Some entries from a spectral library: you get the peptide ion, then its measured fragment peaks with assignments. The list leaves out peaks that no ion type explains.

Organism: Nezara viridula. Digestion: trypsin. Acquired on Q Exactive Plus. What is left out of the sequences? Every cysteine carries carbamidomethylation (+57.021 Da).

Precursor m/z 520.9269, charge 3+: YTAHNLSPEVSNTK
110.071	35% [immonium H]
129.102	32% [y1-H2O]
130.086	16% [y1-NH3]
136.076	82% [immonium Y]
147.113	34% [y1]
199.107	17% [internal PE-CO]
209.103	9% [internal AH]
216.098	12% [internal NT]
227.102	35% [internal PE]
237.123	17% [a2]
294.132	8% [b5 2+]
378.696	8% [y7-H2O 2+]
385.185	9% [b7-H2O 2+]
387.703	73% [y7 2+]
394.189	8% [b7 2+]
424.193	9% [internal TAHN]
449.234	37% [y4]
548.304	52% [y5]
587.256	21% [b5]
659.336	9% [y6-H2O]
677.345	32% [y6]
700.340	22% [b6]
757.368	11% [y7-NH3]
769.363	18% [b7-H2O]
774.398	100% [y7]
787.374	21% [b7]
861.429	9% [y8]
Confidence: confident

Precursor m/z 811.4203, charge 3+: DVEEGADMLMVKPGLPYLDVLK
187.107	100% [a2]
215.102	38% [b2]
228.171	4% [internal VK]
231.097	5% [internal EE-CO]
241.082	5% [internal EE-H2O]
244.092	4% [internal GAD]
245.132	2% [internal ML]
259.092	7% [internal EE]
260.196	6% [y2]
268.165	2% [internal PGL]
298.103	2% [internal EEG-H2O]
316.114	2% [internal EEG]
344.144	13% [b3]
359.265	5% [y3]
360.158	4% [internal DML]
373.133	2% [internal EGAD]
396.259	4% [internal KPGL]
424.250	5% [y7 2+]
473.186	2% [b4]
474.292	4% [y4]
489.234	6% [internal PYLD]
491.198	2% [internal DMLM]
557.827	4% [y10 2+]
587.381	4% [y5]
621.873	9% [y11 2+]
736.926	6% [y13 2+]
793.472	6% [y14 2+]
847.493	19% [y7]
858.992	8% [y15 2+]
916.506	10% [y16 2+]
952.023	5% [y17 2+]
980.534	27% [y18 2+]
1017.589	4% [y9]
1036.044	4% [y19-H2O 2+]
1036.548	6% [y19-NH3 2+]
1045.056	18% [y19 2+]
1096.633	2% [y10-H2O]
1100.577	5% [y20-H2O 2+]
1109.578	19% [y20 2+]
1114.647	56% [y10]
1242.743	17% [y11]
1341.805	7% [y12]
1472.850	8% [y13]
Confidence: confident